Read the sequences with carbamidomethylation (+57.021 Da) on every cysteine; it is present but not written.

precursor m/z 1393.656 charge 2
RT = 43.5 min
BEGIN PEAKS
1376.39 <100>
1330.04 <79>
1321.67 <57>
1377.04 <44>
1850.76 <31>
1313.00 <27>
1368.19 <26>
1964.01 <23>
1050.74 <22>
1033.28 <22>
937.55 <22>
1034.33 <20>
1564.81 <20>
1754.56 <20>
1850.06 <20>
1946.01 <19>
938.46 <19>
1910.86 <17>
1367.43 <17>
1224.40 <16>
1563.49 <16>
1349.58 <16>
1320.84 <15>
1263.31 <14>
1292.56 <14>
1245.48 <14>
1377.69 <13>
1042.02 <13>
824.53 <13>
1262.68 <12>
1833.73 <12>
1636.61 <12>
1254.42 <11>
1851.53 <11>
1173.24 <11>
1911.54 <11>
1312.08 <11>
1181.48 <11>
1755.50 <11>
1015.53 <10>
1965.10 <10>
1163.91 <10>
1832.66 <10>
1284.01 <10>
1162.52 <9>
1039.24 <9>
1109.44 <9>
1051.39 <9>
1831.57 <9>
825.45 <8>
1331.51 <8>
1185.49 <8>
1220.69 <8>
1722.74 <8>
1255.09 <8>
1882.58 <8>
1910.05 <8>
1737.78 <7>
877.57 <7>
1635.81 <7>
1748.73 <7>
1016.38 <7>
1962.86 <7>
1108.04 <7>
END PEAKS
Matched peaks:
mz,ion
824.53,b6
825.45,b6 M+1
937.55,b7
1015.53,y11-H2O
1033.28,y11
1050.74,y20++
1162.52,y12
1262.68,y23++
1292.56,b11-H2O
1331.51,y13-NH3
1563.49,y15
1748.73,y17
1910.05,b15
1962.86,y19
Likeliest peptide: VYYFNHITNASQWERPSGNSSSGGK - high
Monoisotopic mass: 2785.2845 Da | Explained intensity: 17% | Cleavages seen: 9 of 24 | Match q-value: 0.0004 | Organism: Homo sapiens | Observed mass: 2785.297 Da | Stretches of unproven order: V1-Y2, Y3-N5, N9-A10, S11-W13, P16-K25

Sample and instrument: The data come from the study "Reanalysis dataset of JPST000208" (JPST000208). This sample is of Homo sapiens origin. Experimental condition: material: cultured cells; health: colorectal cancer; mixed cell lines: SW480 (non-metastatic) and SW620 (metastatic). The digest was prepared with trypsin. Spectra were acquired on LTQ Orbitrap Velos. Fragment masses are of low resolution, good to about 0.5 m/z.